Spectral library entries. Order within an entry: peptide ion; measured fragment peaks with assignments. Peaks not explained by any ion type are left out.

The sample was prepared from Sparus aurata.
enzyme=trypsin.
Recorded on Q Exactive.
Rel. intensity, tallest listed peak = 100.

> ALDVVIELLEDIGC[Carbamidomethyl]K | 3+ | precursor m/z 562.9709
[157.134, 100.0][a_2] [185.128, 29.0][b_2] [187.108, 27.5][int. DV-CO]
[215.102, 21.4][int. DV] [215.139, 16.4][int. IE-CO] [229.118, 23.8][int. LD]
[243.134, 47.6][int. IE] [300.155, 51.0][b_3] [307.142, 30.8][y_2]
[314.169, 19.3][int. DVV] [358.161, 25.8][int. LED] [364.164, 85.1][y_3]
[399.222, 35.2][b_4] [427.253, 22.9][int. LDVV] [477.248, 69.0][y_4]
[498.293, 27.3][b_5] [592.274, 54.0][y_5] [703.306, 24.8][y_6-H2O]
[721.317, 87.1][y_6] [722.409, 15.5][b_7-H2O] [834.400, 41.7][y_7]
Chance of being right: 0.99

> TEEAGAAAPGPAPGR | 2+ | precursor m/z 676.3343
[155.081, 2.8][int. PG] [173.092, 2.0][int. EA-CO] [175.119, 1.9][y_1]
[200.103, 2.0][int. AGA] [201.087, 2.0][int. EA] [203.102, 16.7][a_2]
[213.087, 3.7][b_2-H2O] [231.097, 26.0][b_2] [258.108, 2.0][int. EAG]
[259.092, 3.3][int. EE] [271.140, 2.4][int. AGAA] [312.119, 2.1][int. EEA-H2O]
[312.168, 3.4][y_3-NH3] [323.171, 2.8][int. APGP] [326.182, 3.2][y_7(2+)]
[329.193, 10.6][y_3] [330.129, 2.7][int. EEA] [342.129, 3.5][b_3-H2O]
[360.139, 13.3][b_3] [413.166, 2.8][b_4-H2O] [431.176, 3.6][b_4]
[470.189, 3.5][b_5-H2O] [497.283, 4.3][y_5] [541.224, 8.4][b_6-H2O]
[554.304, 4.2][y_6] [559.236, 3.0][b_6] [612.261, 7.3][b_7-H2O]
[630.271, 4.0][b_7] [634.332, 5.0][y_7-NH3] [651.356, 100.0][y_7]
[683.299, 2.7][b_8-H2O] [701.310, 2.6][b_8] [722.393, 28.3][y_8]
[793.430, 30.6][y_9] [864.466, 9.8][y_10] [921.489, 25.3][y_11]
[992.526, 14.4][y_12] [1121.570, 5.9][y_13]
Chance of being right: 0.99